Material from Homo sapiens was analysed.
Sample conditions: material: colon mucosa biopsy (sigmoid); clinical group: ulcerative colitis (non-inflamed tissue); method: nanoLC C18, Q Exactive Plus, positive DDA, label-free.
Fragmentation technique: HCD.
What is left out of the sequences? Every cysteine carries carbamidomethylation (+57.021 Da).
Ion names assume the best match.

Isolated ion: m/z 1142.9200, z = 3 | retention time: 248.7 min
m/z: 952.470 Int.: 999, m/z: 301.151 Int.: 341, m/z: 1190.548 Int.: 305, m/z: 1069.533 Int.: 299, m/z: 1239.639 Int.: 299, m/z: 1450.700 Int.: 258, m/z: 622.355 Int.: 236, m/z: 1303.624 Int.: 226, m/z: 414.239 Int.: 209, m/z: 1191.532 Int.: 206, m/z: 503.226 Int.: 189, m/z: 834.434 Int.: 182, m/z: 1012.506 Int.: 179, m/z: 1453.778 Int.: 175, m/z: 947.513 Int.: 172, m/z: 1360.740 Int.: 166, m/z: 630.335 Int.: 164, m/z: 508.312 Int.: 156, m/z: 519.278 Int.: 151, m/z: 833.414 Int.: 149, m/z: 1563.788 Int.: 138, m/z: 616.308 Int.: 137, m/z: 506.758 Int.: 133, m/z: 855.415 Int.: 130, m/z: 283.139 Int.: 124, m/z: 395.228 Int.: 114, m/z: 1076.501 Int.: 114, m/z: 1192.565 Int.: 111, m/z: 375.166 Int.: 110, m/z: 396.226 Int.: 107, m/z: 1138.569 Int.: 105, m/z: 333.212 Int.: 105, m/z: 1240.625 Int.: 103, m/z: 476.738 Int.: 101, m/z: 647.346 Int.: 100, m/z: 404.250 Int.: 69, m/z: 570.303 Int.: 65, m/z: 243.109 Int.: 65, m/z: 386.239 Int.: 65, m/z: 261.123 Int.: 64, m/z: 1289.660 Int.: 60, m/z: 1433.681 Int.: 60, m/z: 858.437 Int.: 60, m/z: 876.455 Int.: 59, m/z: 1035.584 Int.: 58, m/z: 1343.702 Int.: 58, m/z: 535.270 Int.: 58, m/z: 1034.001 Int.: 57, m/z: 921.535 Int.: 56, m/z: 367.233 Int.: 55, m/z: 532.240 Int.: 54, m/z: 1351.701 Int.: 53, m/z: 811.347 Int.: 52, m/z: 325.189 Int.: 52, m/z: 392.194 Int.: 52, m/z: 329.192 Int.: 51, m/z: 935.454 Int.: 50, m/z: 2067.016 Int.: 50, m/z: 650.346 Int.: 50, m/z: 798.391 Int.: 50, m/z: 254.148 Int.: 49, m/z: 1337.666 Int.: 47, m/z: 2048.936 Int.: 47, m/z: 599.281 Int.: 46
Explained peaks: b(4)-H2O (283.139), b(4) (301.151), internal LNP (325.189), y(3) (333.212), internal PYN (375.166), y(4)-H2O (386.239), internal LPSP (395.228), b(5)-H2O (396.226), y(4) (404.250), b(5) (414.239), internal PYNQ (503.226), internal PSPIL (508.312), y(5) (519.278), internal PYNQL (616.308), internal PSPILN (622.355), y(6) (647.346), y(7) (833.414), b(10) (921.535), b(11) (1035.584), y(9) (1076.501), y(19)-H2O 2+ (1138.569), y(10) (1190.548), y(11) (1303.624), b(14)-NH3 (1343.702), b(14) (1360.740), y(12)-NH3 (1433.681), y(12) (1450.700), y(13) (1563.788)
Match: SAAALPSPILNPDIPYNQLFINNEWQDAVSK at M+1
ID confidence: 60%
Other candidates: SAAALPSPILNPDIPYN(+0.98)QLFINNEWQDAVSK 20%; SAAALPSPILNPDIPYNQ(+0.98)LFINNEWQDAVSK 10%
Protein: Aldehyde dehydrogenase X, mitochondrial (ALDH1B1, P30837) | Precursor neutral mass: 3425.738 Da (M+1 peak)